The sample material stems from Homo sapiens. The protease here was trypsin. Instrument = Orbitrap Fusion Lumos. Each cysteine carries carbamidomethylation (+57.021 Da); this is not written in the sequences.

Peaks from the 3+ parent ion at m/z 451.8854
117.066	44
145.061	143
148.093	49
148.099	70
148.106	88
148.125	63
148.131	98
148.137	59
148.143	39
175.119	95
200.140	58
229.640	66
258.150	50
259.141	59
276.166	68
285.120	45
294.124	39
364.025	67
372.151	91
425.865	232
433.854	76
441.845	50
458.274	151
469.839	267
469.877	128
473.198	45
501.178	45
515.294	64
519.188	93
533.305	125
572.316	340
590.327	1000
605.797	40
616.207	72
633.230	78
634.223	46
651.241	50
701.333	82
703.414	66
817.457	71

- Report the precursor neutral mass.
  By the relation M = (m/z − 1.00728) × 3, M is 1352.634 Da.

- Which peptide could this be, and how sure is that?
  1) SGSGTM(ox)NLGGSLTR (99%)

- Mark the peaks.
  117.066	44 a2+
145.061	143 b2+
148.093	49 unknown
148.099	70 unknown
148.106	88 unknown
148.125	63 unknown
148.131	98 unknown
148.137	59 unknown
148.143	39 unknown
175.119	95 y1+
200.140	58 unknown
229.640	66 y4-H2O++
258.150	50 y5-H2O++
259.141	59 y2-NH3+
276.166	68 y2+
285.120	45 unknown
294.124	39 unknown
364.025	67 unknown
372.151	91 b5-H2O+
425.865	232 unknown
433.854	76 unknown
441.845	50 unknown
458.274	151 y4-H2O+
469.839	267 unknown
469.877	128 unknown
473.198	45 b6-CH4SO+
501.178	45 unknown
515.294	64 y5-H2O+
519.188	93 b6-H2O+
533.305	125 y5+
572.316	340 y6-H2O+
590.327	1000 y6+
605.797	40 unknown
616.207	72 unknown
633.230	78 b7-H2O+
634.223	46 unknown
651.241	50 b7+
701.333	82 unknown
703.414	66 y7+
817.457	71 y8+